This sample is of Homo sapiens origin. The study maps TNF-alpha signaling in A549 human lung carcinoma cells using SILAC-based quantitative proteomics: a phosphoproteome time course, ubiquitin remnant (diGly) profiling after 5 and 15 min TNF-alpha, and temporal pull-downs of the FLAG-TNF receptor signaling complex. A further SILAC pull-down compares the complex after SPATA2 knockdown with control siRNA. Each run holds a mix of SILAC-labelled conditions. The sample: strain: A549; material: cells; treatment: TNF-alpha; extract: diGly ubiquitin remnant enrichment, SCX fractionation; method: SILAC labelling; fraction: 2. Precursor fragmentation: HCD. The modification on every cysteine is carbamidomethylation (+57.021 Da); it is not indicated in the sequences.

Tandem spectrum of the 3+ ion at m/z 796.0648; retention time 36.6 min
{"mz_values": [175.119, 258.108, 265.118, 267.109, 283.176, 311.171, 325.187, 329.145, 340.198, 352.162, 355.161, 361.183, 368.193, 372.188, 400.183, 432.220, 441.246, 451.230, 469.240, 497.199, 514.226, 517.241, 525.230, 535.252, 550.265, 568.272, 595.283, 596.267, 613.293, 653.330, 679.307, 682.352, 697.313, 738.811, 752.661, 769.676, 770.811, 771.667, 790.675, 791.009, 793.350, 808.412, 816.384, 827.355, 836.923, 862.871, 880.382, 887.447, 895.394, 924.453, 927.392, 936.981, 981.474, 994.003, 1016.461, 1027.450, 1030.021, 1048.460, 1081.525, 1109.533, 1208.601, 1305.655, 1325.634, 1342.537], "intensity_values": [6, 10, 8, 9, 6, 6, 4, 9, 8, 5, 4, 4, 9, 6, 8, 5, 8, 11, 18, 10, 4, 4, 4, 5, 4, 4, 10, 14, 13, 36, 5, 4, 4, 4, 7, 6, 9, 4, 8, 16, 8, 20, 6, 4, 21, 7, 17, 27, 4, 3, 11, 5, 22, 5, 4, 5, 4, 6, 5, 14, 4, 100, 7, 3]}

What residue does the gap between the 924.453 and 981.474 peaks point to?
The match is glycine (G): gap 57.021, residue mass 57.021.

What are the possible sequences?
{"GAEAANVTGPGGVPVQGSKYAADRN": "very high, 99%"}

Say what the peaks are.
924.453 (y8), 981.474 (y9), 1109.533 (y10), 1208.601 (y11), 1305.655 (y12), 653.330 (y12++), 808.412 (y16++), 836.923 (y17++), 887.447 (y18++), 936.981 (y19++), 994.003 (y20++), 258.108 (b3), 329.145 (b4), 400.183 (b5), 514.226 (b6), 613.293 (b7), 1081.525 (b13), 265.118 (y5-NH3++), 497.199 (b6-NH3), 595.283 (b7-H2O), 596.267 (b7-NH3), 697.313 (b8-NH3), 372.188 (a5), 311.171 (internal PGGV), 325.187 (internal PVQ), 469.240 (internal PVQGS)